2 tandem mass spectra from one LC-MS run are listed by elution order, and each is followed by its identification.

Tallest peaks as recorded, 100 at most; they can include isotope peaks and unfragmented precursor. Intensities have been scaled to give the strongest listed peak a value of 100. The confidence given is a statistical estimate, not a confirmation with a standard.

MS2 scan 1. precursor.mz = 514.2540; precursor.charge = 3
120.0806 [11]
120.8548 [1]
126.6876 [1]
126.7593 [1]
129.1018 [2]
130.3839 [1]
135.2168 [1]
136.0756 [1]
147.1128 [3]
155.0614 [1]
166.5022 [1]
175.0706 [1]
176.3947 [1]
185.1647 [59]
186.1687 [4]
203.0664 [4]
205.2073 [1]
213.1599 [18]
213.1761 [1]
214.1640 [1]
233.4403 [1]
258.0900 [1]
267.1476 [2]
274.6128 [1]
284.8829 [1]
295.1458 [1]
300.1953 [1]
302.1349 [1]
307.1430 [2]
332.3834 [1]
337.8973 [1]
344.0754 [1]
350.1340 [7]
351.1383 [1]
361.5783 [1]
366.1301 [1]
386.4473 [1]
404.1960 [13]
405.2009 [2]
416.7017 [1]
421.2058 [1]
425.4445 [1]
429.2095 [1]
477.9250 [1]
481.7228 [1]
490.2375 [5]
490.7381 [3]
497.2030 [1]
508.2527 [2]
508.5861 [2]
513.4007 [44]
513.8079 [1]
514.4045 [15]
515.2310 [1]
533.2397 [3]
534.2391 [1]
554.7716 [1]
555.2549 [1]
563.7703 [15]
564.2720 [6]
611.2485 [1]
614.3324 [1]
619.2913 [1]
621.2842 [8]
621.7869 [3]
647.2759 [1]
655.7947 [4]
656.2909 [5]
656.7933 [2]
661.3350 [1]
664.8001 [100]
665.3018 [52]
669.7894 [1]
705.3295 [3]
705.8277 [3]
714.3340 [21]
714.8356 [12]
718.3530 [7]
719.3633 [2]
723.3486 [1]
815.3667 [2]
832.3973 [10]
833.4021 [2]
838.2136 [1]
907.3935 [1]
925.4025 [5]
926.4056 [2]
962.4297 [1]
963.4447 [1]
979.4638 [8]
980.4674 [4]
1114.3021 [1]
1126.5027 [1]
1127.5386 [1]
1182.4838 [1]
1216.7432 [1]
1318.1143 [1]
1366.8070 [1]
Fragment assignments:
- 120.0806: immonium F
- 129.1018: y1-H2O
- 147.1128: y1
- 175.0706: internal-SD-CO
- 185.1647: a2
- 186.1687: a2+i
- 203.0664: internal-SD
- 213.1599: b2
- 214.1640: b2+i
- 258.0900: internal-PC(+57.02)
- 267.1476: internal-FF-CO
- 295.1458: internal-FF
- 300.1953: b3
- 302.1349: internal-VSD
- 307.1430: y2
- 350.1340: internal-SDF
- 351.1383: internal-SDF+i
- 404.1960: y3
- 405.2009: y3+i
- 416.7017: y7(2+)
- 429.2095: internal-NGKE
- 481.7228: y8-NH3(2+)
- 490.2375: y8(2+)
- 490.7381: y8(2+)+i
- 497.2030: internal-SDFF
- 508.2527: p-H2O(3+)
- 508.5861: p-H2O(3+)+i
- 515.2310: y4-H2O
- 533.2397: y4
- 534.2391: y4+i
- 555.2549: y9-NH3(2+)
- 563.7703: y9(2+)
- 564.2720: y9(2+)+i
- 621.2842: y10(2+)
- 621.7869: y10(2+)+i
- 655.7947: y11-H2O(2+)
- 656.2909: y11-NH3(2+)
- 656.7933: y11-NH3(2+)+i
- 661.3350: y5
- 664.8001: y11(2+)
- 665.3018: y11(2+)+i
- 705.3295: y12-H2O(2+)
- 705.8277: y12-H2O(2+)+i
- 714.3340: y12(2+)
- 714.8356: y12(2+)+i
- 718.3530: y6
- 815.3667: y7-NH3
- 832.3973: y7
- 833.4021: y7+i
- 979.4638: y8
- 980.4674: y8+i
Proposed peptide: LVSDFFNGKEPC(+57.02)K - very high

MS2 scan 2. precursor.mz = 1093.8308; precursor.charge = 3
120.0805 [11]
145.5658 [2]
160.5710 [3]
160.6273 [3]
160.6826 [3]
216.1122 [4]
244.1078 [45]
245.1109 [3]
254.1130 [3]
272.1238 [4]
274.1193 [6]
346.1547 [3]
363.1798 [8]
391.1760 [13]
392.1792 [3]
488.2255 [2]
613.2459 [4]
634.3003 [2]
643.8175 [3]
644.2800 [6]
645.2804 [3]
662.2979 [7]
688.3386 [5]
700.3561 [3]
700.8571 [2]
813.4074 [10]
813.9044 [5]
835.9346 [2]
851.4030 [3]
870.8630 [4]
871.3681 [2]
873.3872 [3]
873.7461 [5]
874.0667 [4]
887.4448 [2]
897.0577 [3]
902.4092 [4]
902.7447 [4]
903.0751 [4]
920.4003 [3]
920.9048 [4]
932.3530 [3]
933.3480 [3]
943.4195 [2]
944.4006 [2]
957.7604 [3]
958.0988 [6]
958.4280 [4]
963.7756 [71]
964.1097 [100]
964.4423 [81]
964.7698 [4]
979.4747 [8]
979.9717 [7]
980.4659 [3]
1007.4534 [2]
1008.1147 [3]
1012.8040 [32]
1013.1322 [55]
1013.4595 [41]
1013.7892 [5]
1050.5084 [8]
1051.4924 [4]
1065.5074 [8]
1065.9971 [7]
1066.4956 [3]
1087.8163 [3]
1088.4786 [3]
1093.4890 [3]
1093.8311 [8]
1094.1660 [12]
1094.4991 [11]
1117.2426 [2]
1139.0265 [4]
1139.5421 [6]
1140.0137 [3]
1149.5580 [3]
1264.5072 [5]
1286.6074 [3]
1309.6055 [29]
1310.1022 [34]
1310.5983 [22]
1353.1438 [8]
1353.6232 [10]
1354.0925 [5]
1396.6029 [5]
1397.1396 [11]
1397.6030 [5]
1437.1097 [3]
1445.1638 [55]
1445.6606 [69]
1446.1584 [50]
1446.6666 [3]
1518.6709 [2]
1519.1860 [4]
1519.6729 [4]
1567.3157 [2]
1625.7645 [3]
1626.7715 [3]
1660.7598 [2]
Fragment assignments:
- 120.0805: immonium F
- 216.1122: a2
- 244.1078: b2
- 245.1109: b2+i
- 254.1130: internal-PSS-H2O
- 272.1238: internal-PSS
- 346.1547: y3-NH3
- 363.1798: y3
- 391.1760: b3
- 392.1792: b3+i
- 488.2255: b4
- 613.2459: internal-PSSPED
- 634.3003: a6
- 643.8175: y11(2+)
- 644.2800: b6-H2O
- 645.2804: b6-H2O+i
- 662.2979: b6
- 688.3386: y6
- 700.3561: y12(2+)
- 700.8571: y12(2+)+i
- 813.4074: y14(2+)
- 813.9044: y14(2+)+i
- 851.4030: y7
- 963.7756: y27(3+)
- 964.1097: y27(3+)+i
- 964.4423: y27(3+)+2i
- 964.7698: y27(3+)+3i
- 979.4747: y8
- 1050.5084: y9
- 1065.5074: y20(2+)
- 1087.8163: p-H2O(3+)
- 1093.8311: p(3+)
- 1094.1660: p(3+)+i
- 1094.4991: p(3+)+2i
- 1139.0265: y21(2+)
- 1149.5580: y10
- 1286.6074: y11
- 1309.6055: y24(2+)
- 1310.1022: y24(2+)+i
- 1310.5983: y24(2+)+2i
- 1353.1438: y25(2+)
- 1445.1638: y27(2+)
- 1445.6606: y27(2+)+i
- 1446.1584: y27(2+)+2i
- 1446.6666: y27(2+)+3i
- 1518.6709: y28(2+)
Proposed peptide: GWFPSSPEDFGDGGAFPEIHVAQYPLDMGR - very high

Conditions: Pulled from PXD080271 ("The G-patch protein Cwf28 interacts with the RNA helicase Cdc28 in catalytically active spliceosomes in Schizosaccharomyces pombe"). Taxonomy: Schizosaccharomyces pombe. The study asks which proteins associate with the essential fission yeast G-patch protein Cwf28, to place it within the spliceosome. Native Cwf28-containing complexes were isolated by tandem affinity purification from a TAP-tagged strain and identified by LC-MS/MS. Two biological replicates were each measured in technical duplicate, with no control pulldown. Sample conditions: strain: h- cwf28-TAP::KanMX4; genotype: Cwf28 C-terminally TAP-tagged; material: tandem affinity purification eluate from cells; treatment: bait: Cwf28-TAP; medium: YE + 5S, 32 °C; extract: tandem affinity purification, tryptic digest. Proteolysis was carried out with trypsin. Instrument: LTQ Orbitrap Elite, HCD.